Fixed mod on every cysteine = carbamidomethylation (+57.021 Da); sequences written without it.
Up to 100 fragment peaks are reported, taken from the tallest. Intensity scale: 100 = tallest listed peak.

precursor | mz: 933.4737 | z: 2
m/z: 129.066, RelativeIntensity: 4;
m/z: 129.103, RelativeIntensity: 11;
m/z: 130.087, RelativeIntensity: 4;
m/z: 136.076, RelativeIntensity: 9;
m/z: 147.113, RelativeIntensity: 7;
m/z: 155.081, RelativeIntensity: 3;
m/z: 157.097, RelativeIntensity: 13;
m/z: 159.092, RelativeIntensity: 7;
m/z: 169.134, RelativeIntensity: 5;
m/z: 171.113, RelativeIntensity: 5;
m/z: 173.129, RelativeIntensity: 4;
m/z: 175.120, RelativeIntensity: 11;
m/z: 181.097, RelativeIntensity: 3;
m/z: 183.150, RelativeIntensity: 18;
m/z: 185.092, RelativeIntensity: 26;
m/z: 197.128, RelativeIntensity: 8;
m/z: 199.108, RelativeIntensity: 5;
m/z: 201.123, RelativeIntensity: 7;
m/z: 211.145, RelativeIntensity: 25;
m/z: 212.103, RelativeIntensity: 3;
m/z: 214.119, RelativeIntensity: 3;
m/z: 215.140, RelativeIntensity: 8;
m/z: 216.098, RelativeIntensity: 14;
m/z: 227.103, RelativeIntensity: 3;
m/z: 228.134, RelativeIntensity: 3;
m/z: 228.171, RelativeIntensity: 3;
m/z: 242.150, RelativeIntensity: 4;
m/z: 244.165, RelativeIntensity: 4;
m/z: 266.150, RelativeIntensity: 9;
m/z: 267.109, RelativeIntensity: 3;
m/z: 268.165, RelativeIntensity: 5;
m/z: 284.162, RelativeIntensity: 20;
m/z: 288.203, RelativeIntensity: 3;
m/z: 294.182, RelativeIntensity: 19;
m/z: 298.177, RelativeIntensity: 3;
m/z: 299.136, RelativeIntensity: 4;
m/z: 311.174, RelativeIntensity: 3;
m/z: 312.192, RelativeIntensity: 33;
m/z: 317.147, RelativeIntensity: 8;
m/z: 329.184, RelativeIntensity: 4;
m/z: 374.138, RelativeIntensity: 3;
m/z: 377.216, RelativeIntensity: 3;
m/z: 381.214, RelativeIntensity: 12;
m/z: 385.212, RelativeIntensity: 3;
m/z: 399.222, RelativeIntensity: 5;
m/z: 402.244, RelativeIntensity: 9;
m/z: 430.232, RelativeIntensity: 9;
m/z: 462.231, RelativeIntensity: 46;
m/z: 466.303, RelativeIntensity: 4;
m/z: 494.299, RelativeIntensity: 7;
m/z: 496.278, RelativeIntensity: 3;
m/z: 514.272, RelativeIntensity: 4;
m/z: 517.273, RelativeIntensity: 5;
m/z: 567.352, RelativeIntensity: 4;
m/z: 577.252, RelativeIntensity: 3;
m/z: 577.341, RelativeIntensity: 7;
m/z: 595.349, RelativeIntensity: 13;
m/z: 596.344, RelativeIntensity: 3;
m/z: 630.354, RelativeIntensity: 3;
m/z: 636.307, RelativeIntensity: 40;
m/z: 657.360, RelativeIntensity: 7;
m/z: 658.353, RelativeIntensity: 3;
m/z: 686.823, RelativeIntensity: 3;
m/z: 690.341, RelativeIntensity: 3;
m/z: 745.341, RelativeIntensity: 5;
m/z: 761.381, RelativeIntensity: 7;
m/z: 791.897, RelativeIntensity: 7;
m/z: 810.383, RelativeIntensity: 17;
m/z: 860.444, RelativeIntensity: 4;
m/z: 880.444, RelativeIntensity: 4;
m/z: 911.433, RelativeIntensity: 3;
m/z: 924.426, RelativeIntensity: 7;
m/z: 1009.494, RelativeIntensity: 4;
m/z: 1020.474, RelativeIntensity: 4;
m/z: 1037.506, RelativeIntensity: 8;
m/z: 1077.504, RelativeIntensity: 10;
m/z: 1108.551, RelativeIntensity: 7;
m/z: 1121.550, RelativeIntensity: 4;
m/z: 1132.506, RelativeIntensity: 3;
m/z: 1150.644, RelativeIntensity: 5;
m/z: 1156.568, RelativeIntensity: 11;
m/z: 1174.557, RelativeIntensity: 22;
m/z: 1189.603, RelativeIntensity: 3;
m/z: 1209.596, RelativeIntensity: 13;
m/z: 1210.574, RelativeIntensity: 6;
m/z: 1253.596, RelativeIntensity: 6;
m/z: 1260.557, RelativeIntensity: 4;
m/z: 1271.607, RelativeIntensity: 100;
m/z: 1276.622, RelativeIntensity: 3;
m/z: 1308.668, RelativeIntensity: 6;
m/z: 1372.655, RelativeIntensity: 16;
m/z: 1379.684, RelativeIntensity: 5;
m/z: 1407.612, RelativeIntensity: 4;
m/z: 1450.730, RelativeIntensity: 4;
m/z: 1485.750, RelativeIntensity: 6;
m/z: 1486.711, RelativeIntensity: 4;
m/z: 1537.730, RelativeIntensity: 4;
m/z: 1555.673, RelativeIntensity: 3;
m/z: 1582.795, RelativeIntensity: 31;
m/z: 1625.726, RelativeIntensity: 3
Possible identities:
1) SPVPLTPPGCVALDTRAD (very high)
Molecular formula: C80H132N22O27S; Monoisotopic mass: 1864.9353 Da; Matched intensity: 63%; Backbone bonds with an ion: 13 of 17; Protein: Mpv17-like protein 2 (MPV17L2, Q567V2); Position in protein: 189-206
Identified fragments: 1271.607 y12, 462.231 y4, 636.307 y12 2+, 312.192 int PLT, 1582.795 y15, 185.092 b2, 211.145 int PL, 1174.557 y11, 284.162 b3, 294.182 int PVP, 183.150 int PL-CO, 1372.655 y13, 157.097 a2, 595.349 b6, 381.214 b4, 1077.504 y10, 266.150 b3-H2O, 215.140 int LT, 197.128 int PV, 577.341 b6-H2O, 761.381 y7, 791.897 y15 2+, 494.299 b5, 1485.750 y14, 1253.596 y12-H2O, 169.134 int PV-CO, 171.113 int VA, 399.222 int VALD, 199.108 int TP, 466.303 a5, 860.444 y8, 567.352 a6, 1020.474 y9, 577.252 y5, 686.823 y13 2+, 690.341 y6, 155.081 int PG, 181.097 int TP-H2O

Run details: Source species: Homo sapiens. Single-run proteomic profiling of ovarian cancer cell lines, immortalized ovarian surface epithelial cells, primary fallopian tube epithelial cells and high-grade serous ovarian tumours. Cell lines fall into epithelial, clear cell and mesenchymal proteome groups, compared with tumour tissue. Sample details: material: cell line; strain: OVCAR5. How were the ions fragmented? By HCD.